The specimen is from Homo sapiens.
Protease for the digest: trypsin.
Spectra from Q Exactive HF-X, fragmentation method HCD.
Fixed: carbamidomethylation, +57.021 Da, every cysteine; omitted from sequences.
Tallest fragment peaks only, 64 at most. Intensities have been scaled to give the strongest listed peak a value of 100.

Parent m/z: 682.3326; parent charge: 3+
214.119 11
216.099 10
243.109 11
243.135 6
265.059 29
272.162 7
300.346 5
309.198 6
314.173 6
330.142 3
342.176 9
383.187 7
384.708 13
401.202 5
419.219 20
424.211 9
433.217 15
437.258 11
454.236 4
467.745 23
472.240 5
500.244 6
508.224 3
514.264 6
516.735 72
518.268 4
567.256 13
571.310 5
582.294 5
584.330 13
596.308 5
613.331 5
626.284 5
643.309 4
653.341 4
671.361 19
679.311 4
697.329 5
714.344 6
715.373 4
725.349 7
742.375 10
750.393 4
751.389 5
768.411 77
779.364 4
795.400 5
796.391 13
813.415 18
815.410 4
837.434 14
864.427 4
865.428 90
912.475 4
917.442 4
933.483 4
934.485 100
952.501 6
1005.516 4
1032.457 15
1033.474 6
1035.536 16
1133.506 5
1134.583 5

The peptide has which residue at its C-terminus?
Arginine, symbol R.

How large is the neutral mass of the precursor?
2043.976 Da; that is (m/z − 1.00728) times 3.

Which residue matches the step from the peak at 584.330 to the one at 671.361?
Peak-to-peak difference 87.031; matches serine (S), residue mass 87.032.

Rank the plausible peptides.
{"VNQSALEAVTPS[Phospho]PSFQQR[Label:13C(6)]": "99%"}

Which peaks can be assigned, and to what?
214.119 -> b2; 216.099 -> internal QS; 243.109 -> internal NQ; 243.135 -> internal LE; 265.059 -> internal PS[Phospho]; 272.162 -> internal SAL; 309.198 -> y2; 314.173 -> internal ALE; 330.142 -> internal NQS; 342.176 -> b3; 384.708 -> y6++; 401.202 -> internal SALE; 419.219 -> y7-H3PO4++; 437.258 -> y3; 467.745 -> y8-H3PO4++; 500.244 -> b5; 508.224 -> y8-NH3++; 516.735 -> y8++; 518.268 -> y9-H3PO4++; 567.256 -> y9++; 584.330 -> y4; 596.308 -> b6-NH3; 613.331 -> b6; 643.309 -> y11-H2O++; 653.341 -> y5-H2O; 671.361 -> y5; 725.349 -> b7-NH3; 742.375 -> b7; 750.393 -> y6-H2O; 751.389 -> y6-NH3; 768.411 -> y6; 795.400 -> b8-H2O; 796.391 -> b8-NH3; 813.415 -> b8; 837.434 -> y7-H3PO4; 912.475 -> b9; 934.485 -> y8-H3PO4; 1032.457 -> y8; 1035.536 -> y9-H3PO4; 1133.506 -> y9; 1134.583 -> y10-H3PO4